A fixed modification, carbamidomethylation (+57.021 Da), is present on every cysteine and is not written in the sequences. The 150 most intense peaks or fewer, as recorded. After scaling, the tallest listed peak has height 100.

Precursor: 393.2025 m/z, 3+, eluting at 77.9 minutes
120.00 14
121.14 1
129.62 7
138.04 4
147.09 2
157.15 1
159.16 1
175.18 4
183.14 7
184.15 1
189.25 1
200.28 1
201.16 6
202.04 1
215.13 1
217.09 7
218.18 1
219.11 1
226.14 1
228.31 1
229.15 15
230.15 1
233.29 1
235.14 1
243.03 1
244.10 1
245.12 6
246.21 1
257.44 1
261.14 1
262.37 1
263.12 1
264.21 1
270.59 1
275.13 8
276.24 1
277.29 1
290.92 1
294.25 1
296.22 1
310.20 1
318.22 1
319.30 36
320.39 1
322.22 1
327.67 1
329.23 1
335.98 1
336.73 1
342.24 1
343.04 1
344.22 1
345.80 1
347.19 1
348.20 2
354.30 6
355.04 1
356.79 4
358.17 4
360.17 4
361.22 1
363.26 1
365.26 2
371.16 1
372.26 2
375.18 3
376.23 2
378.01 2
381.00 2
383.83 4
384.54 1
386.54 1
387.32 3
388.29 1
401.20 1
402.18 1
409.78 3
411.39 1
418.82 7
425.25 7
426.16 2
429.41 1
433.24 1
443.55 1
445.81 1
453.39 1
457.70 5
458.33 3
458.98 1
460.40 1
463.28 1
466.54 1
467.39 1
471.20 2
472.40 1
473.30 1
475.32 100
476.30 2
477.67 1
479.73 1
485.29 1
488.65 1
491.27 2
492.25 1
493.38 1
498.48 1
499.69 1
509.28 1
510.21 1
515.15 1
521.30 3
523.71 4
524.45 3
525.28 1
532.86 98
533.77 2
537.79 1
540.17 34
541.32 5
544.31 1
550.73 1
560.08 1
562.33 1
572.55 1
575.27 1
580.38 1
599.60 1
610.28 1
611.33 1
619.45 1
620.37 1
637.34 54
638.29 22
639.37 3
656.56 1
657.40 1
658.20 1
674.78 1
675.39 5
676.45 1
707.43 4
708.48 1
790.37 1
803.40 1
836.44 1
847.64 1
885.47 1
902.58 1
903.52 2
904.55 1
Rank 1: LDIEWMDKK
Conf.: 0.99
PTMs: none | Molecular formula: C53H84N12O16S | Calculated mass: 1176.5849 Da | Error: +0.7 ppm | Share of listed intensity explained: 42% | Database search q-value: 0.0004 | Source protein: Acetyl-coenzyme A synthetase (acsA, P39062) | Organism: Bacillus subtilis | Measured neutral mass: 1176.586 Da
Fragment assignments:
a2	201.16
b2	229.15
y2	275.13
y5++	354.30
y6++	418.82
y7++	475.32
y4	521.30
y8++	532.86
y5	707.43
y5 iso1	708.48
b7	903.52
b7 iso1	904.55

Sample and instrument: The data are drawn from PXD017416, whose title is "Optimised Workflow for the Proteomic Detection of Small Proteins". Source organism: Bacillus subtilis subsp. subtilis str. 168. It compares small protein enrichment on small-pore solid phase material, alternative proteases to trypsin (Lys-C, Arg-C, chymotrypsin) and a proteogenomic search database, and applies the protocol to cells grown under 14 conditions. Sample conditions: strain: 168 trp+; material: cells; extract: trypsin digest; method: LTQ Orbitrap Elite, CID. Peptides were produced with trypsin as the protease. Fragmentation method: CID. The fragment scans are low resolution (about ±0.5 m/z).